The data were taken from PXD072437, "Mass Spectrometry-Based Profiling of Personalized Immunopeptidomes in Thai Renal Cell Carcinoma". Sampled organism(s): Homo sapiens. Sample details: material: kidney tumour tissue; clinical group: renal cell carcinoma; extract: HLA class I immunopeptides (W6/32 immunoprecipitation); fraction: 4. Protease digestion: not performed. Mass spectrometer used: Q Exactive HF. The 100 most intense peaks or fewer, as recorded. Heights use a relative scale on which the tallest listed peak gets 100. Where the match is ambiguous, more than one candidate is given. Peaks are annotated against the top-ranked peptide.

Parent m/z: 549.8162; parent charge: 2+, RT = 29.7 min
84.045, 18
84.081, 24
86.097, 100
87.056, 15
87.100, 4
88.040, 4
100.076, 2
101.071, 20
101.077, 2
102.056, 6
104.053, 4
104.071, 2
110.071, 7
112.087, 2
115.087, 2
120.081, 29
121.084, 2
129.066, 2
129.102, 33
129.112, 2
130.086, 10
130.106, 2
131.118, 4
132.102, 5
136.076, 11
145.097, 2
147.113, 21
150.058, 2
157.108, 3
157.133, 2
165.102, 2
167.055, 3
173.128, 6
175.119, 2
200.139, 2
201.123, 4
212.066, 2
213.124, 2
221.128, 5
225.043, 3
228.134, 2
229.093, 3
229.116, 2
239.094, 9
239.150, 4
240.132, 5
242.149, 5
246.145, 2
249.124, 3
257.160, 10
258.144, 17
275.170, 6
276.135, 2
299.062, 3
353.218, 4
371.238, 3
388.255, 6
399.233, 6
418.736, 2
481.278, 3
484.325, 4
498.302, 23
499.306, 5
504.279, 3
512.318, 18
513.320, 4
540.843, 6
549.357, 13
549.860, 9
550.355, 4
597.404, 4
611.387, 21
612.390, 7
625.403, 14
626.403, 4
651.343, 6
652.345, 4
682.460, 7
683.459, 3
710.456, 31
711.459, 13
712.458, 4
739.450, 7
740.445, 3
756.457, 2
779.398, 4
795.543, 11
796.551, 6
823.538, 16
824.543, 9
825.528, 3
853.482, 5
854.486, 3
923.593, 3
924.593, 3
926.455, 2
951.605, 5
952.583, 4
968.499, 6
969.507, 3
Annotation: y1 = 132.102 | y2 = 246.145 | b3 = 399.233 | b4 = 512.318 | b5 = 625.403 | b6 = 739.450 | b7 = 853.482 | y2-H2O = 228.134 | y2-NH3 = 229.116 | b7-NH3²⁺ = 418.736 | a1 = 129.112 | a3 = 371.238 | a4 = 484.325 | a5 = 597.404 | Imm-E-H2O = 84.045 | Imm-L/I = 86.097 | Imm-N = 87.056 | Imm-E = 102.056 | Imm-R-NH3 = 112.087 | Imm-L/I+i = 87.100 | b4+i = 513.320 | b5+i = 626.403 | b7+i = 854.486
Assignment: RELLLNNNL, almost certain, 99%
Chemical formula: C47H83N15O15
Monoisotopic mass: 1097.6193 Da
Share of listed intensity explained: 30%
Protein match: CCR4-NOT transcription complex subunit 6-like (CNOT6L, Q96LI5)
Residues: 105-113
Species: Homo sapiens
Observed mass: 1097.618 Da